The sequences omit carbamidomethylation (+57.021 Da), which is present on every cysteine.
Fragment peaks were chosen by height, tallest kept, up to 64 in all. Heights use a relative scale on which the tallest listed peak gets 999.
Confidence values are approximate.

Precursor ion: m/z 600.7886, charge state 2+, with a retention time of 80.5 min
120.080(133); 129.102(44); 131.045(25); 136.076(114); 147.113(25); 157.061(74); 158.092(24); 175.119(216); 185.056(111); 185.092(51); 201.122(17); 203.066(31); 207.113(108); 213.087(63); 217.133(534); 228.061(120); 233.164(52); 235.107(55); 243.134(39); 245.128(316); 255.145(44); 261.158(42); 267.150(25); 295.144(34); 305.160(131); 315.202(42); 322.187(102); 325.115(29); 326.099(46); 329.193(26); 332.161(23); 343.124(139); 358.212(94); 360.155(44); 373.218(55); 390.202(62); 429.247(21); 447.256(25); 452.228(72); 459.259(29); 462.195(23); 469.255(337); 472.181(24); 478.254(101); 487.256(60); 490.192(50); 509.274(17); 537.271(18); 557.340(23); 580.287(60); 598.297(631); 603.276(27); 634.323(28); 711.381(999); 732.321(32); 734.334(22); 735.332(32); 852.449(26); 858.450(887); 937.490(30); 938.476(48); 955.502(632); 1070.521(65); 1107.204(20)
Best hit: [Carbamyl]-SDPFLEFFR (high)
Modified residues: carbamylation on the N-terminus
Elemental formula: C57H77N13O16
Error: +1.3 ppm
Explained intensity: 86%
Bonds covered: 8 of 8
Observed mass: 1199.563 Da
Residues whose order the peaks leave open: none
Ions assigned: {"120.08": "imm F", "131.05": "b1", "158.09": "y1-NH3", "175.12": "y1", "185.09": "DP-CO internal", "213.09": "DP internal", "217.13": "PF-CO internal", "228.06": "b2-H2O", "233.16": "FL-CO internal", "243.13": "LE internal", "245.13": "PF internal", "261.16": "FL internal", "267.15": "FF-CO internal", "295.14": "FF internal", "305.16": "y2-NH3", "322.19": "y2", "325.12": "b3-H2O", "343.12": "b3", "358.21": "PFL internal", "360.16": "DPF internal", "390.20": "FLE internal", "452.23": "y3-NH3", "462.20": "a4", "469.26": "y3", "472.18": "b4-H2O", "478.25": "y7^2", "487.26": "PFLE internal", "490.19": "b4", "537.27": "FLEF internal", "580.29": "y4-H2O", "598.30": "y4", "603.28": "b5", "634.32": "PFLEF internal", "711.38": "y5", "732.32": "b6", "858.45": "y6", "937.49": "y7-H2O", "938.48": "y7-NH3", "955.50": "y7", "1070.52": "y8"}

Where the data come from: Sample source (organism): Homo sapiens. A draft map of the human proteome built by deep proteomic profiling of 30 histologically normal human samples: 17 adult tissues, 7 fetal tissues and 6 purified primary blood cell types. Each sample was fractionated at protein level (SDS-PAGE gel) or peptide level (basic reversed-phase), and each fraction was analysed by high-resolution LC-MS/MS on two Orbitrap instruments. Recorded for this sample: clinical group: histologically normal; time: adult; material: CD4+ T cells; extract: basic reversed-phase peptide fractionation; method: basic reversed-phase fractionation, LTQ Orbitrap Elite; fraction: 14. Peptides were produced with trypsin as the protease. Precursors were fragmented using HCD.